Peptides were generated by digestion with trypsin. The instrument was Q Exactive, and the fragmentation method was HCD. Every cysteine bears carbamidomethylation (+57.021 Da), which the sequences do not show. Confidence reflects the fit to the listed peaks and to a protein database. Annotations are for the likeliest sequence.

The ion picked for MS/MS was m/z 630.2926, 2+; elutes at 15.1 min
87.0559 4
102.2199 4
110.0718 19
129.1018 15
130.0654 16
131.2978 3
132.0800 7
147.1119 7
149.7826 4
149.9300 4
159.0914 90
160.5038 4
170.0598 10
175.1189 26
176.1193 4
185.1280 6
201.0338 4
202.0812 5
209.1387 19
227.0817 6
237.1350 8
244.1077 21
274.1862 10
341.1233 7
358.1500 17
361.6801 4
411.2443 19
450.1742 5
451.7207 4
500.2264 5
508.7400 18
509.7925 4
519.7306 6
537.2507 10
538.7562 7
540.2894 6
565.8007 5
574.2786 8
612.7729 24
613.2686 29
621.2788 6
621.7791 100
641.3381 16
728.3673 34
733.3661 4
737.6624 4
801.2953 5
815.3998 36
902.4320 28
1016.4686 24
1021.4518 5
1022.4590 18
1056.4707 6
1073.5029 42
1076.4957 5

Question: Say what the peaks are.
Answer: 175.1189 (y1 +R), 274.1862 (y2 +V), 411.2443 (y3 +H), 540.2894 (y4 +E), 641.3381 (y5 +T), 728.3673 (y6 +S), 815.3998 (y7 +S), 902.4320 (y8 +S), 451.7207 (y8(2+)), 1016.4686 (y9 +N), 508.7400 (y9(2+)), 1073.5029 (y10 +G), 537.2507 (y10(2+)), 244.1077 (b2 +WG), 358.1500 (b3 +N), 500.2264 (y9-17(2+)), 1056.4707 (y10-17), 341.1233 (b3-17), 621.2788 (precursor-18(2+)), 621.7791 (precursor-17(2+)), 202.0812 (internal NS), 209.1387 (internal HV-28), 237.1350 (internal HV), 87.0559 (imm(N)), 110.0718 (imm(H)), 159.0914 (imm(W))

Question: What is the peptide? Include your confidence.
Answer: WGNSSSTEHVR (firm)

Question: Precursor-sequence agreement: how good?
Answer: The calculated m/z is 630.2918, so the error is +1.3 ppm.